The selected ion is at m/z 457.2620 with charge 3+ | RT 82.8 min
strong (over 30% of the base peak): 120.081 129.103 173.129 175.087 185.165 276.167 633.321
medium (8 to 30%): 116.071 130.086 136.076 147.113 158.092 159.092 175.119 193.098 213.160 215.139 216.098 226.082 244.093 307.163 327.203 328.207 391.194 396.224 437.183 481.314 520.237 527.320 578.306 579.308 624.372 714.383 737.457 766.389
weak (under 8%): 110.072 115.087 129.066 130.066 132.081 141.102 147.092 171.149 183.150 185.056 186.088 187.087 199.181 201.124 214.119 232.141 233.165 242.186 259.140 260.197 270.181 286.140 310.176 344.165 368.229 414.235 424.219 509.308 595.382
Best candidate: IKLGDPLLEDTR
Certainty: 99%
Alternatives: nothing close
Mods: none
Chemical formula: C60H104N16O20
Explained intensity: 29%
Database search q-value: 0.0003
Protein match: 4-trimethylaminobutyraldehyde dehydrogenase (Aldh9a1, Q9JLJ2)
Organism: Mus musculus
Measured neutral mass: 1368.764 Da
Order taken from the database: I1-K2, L3-D5
Fragment assignments: 158.092: y1-NH3, 175.119: y1, 242.186: b2, 259.140: y2-NH3, 276.167: y2, 286.140: int. LGD, 391.194: y3, 414.235: int. KLGD, 509.308: b5-H2O, 520.237: y4, 527.320: b5, 624.372: b6, 633.321: y5, 737.457: b7

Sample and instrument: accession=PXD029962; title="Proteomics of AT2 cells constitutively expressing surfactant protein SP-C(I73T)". Sample: Mus musculus. Sample conditions: strain: C57BL/6J; material: isolated lung alveolar type 2 cells; genotype: Sftpc I73T knock-in (I73T/CreERT). Proteins were cut into peptides with trypsin. The measurements used Q Exactive HF as the mass spectrometer and HCD for fragmentation.